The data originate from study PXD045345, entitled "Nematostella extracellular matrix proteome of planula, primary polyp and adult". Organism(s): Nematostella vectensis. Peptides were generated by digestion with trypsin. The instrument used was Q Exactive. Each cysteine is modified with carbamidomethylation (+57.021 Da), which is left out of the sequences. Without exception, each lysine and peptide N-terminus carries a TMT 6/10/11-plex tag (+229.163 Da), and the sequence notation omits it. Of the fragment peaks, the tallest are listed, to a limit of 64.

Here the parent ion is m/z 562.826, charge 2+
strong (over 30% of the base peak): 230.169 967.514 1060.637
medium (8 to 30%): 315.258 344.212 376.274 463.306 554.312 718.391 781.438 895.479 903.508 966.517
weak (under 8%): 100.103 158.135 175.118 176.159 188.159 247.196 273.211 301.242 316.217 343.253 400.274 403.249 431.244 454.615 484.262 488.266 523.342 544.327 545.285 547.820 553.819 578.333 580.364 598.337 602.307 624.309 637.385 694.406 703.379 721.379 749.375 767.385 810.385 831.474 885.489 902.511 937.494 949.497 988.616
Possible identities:
1. NSGGGFK (almost certain)
PTMs: only the fixed ones | Formula: C44[13C]8H83N11[15N]2O14 | Theoretical neutral mass: 1123.6392 Da | Matched intensity: 28% | Bond coverage: 6 of 6 | Source protein: Complement component C3 (NvC3-1, B9X080) | Residues: 1275-1281 | Species: Nematostella vectensis | Residues whose order the peaks leave open: none
Assigned peaks:
| m/z | ion |
|---|---|
| 376.274 | y(1) |
| 523.342 | y(2) |
| 580.364 | y(3) |
| 637.385 | y(4) |
| 694.406 | y(5) |
| 781.438 | y(6) |
| 344.212 | b(1) |
| 431.244 | b(2) |
| 488.266 | b(3) |
| 545.285 | b(4) |
| 602.307 | b(5) |
| 749.375 | b(6) |
| 316.217 | a(1) |
| 403.249 | a(2) |
| 721.379 | a(6) |
| 553.819 | prec-H2O(2+) |
| 554.312 | prec-NH3(2+) |
| 230.169 | tag ion |